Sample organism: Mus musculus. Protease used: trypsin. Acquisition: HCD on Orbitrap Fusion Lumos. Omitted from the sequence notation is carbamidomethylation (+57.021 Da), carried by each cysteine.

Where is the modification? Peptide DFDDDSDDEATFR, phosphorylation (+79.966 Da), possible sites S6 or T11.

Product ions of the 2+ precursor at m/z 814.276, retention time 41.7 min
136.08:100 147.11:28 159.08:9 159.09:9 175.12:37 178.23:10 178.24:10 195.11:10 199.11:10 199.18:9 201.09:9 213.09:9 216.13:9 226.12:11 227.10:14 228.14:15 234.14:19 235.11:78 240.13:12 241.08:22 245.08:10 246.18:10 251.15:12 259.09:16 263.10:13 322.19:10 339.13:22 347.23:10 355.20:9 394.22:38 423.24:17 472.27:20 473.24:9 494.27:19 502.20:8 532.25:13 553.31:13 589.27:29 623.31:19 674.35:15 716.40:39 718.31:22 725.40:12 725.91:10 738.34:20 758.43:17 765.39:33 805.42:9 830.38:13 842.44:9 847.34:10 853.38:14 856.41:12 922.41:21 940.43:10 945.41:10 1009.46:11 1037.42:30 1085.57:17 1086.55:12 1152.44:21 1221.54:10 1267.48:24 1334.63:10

Evidence: y4+ at 494.27, y5+ at 623.31 and y6+ at 738.34. Fits S6. Does not fit T11. The modification resides on S6; written in full, DFDDDS(ph)DDEATFR.

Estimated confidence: very high, 99%
Ions assigned:
235.11: a2+
175.12: y1+
1037.42: y9-H3PO4+
1267.48: y11-H3PO4+
1152.44: y10-H3PO4+
738.34: y6+
623.31: y5+
494.27: y4+
423.24: y3+
263.10: b2+
322.19: y2+